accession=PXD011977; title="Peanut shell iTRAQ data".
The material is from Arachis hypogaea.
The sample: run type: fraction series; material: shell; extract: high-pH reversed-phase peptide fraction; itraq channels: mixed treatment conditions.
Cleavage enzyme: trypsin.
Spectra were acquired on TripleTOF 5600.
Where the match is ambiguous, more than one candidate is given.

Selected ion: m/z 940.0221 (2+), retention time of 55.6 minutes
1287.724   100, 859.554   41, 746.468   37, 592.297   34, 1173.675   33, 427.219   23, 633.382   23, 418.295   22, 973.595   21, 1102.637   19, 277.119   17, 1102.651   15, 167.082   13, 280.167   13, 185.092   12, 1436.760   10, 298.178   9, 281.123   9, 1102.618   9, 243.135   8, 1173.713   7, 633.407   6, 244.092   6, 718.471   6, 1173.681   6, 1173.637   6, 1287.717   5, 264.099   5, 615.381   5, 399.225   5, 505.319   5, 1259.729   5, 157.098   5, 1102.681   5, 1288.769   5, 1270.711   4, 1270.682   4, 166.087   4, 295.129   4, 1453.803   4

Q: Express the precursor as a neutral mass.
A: Evaluating 2 × (m/z − 1.00728) gives 1878.030 Da.

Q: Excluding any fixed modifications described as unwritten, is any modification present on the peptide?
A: Reportable modification: yes; an iTRAQ 8-plex tag on the N-terminus.

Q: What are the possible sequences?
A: (itraq8)-LSQILNEANPSIEF (99%)

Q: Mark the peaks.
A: 166.087 y1 | 295.129 y2 | 592.297 y5 | 418.295 b1 | 505.319 b2 | 633.382 b3 | 746.468 b4 | 859.554 b5 | 973.595 b6 | 1102.637 b7 | 1173.675 b8 | 1287.724 b9 | 277.119 y2-H2O | 615.381 b3-H2O | 1270.682 b9-NH3 | 1453.803 b11-H2O | 718.471 a4 | 1259.729 a9 | 157.098 internal PS-CO | 167.082 internal PS-H2O | 185.092 internal PS | 243.135 internal IE | 244.092 internal NE | 427.219 internal PSIE

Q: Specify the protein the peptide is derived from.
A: Chalcone-flavonone isomerase family protein (CHI-II, A0A0B5HBM1), residues 211 to 224; the same sequence is also encoded elsewhere (other genes: 1).

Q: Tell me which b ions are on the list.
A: b1, b2, b3, b4, b5, b6, b7, b8 and b9.

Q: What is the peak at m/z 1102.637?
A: The ion observed at m/z 1102.637 is b7. It represents the first 7 residues (LSQILNE), charge 1+.